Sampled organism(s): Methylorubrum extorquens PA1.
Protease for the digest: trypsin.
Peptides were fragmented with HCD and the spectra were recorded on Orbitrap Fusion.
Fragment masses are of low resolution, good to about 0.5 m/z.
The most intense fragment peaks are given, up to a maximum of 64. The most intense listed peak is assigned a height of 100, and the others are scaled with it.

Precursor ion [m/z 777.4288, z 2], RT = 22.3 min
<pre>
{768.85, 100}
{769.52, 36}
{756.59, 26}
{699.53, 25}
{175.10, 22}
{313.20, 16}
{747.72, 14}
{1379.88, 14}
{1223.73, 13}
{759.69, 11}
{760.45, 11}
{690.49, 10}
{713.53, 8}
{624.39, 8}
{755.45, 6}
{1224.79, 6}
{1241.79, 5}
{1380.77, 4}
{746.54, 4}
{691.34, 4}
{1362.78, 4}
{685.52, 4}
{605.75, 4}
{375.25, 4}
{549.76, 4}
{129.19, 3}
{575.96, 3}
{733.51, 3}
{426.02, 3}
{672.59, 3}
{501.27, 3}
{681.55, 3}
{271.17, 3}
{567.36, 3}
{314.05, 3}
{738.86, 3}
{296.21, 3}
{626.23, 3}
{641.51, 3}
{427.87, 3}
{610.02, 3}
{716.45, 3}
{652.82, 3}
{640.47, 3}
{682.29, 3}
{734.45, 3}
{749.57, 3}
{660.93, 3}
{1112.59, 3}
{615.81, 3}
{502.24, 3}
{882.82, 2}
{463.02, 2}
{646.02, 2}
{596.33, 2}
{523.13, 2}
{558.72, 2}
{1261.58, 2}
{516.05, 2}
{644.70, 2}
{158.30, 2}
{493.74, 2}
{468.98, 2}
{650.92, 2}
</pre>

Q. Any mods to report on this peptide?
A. Negative.

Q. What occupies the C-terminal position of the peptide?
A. Arginine, symbol R.

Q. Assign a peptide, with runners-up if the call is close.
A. RRENLNVPATVER
P(correct): 95%

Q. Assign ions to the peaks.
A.
129.19 a1
175.10 y1
296.21 b2-NH3
313.20 b2
641.51 a5
672.59 y6
690.49 b12++ or y12-H2O++
699.53 y12++
755.45 a6
768.85 precursor-H2O++
1112.59 y10
1223.73 y11-H2O
1241.79 y11
1362.78 b12-NH3
1379.88 b12

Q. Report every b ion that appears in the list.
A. b2 and b12.